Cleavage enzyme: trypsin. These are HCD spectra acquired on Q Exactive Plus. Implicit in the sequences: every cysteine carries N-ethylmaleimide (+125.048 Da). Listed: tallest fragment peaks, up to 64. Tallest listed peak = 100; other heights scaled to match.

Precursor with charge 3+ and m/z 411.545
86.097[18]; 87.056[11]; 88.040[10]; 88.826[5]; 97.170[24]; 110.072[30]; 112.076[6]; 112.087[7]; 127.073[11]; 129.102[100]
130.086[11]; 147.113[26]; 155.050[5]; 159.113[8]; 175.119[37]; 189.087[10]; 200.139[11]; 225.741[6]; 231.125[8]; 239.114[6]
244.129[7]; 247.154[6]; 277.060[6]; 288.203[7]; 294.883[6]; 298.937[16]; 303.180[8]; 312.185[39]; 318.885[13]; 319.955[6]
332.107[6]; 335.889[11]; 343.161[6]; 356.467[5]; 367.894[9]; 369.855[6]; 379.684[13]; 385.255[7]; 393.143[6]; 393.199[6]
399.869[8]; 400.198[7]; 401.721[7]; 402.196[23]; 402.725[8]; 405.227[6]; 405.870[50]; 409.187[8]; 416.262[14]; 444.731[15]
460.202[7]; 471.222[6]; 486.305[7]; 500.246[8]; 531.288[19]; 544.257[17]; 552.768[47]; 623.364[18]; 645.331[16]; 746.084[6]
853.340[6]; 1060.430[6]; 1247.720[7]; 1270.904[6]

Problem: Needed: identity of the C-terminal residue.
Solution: Arginine, R.

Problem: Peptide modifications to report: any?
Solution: None.

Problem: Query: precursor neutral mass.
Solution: 1231.613 Da, the result of (m/z minus 1.00728) times 3.

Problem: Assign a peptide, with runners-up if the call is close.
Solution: KSEDKNDQIR (prob. 0.99)

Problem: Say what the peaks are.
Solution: 86.10 Imm-L/I; 87.06 Imm-N; 88.04 Imm-D; 112.09 Imm-R-NH3; 175.12 y1+; 288.20 y2+; 332.11 int(SED); 343.16 b6-NH3++; 405.87 p-NH3+++; 409.19 b7++; 416.26 y3+; 444.73 y7++; 460.20 b4+; 471.22 int(NDQI); 500.25 y8-H2O++; 531.29 y4+; 544.26 y9-NH3++; 552.77 y9++; 645.33 y5+

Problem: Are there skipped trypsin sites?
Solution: Yes, 2: after K1 and K5.

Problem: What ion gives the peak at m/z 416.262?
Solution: The ion y3+ gives the peak at m/z 416.262; it corresponds to the last 3 residues (QIR), charge 1+.

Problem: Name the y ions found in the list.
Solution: y1, y2, y3, y4, y5, y7 and y9.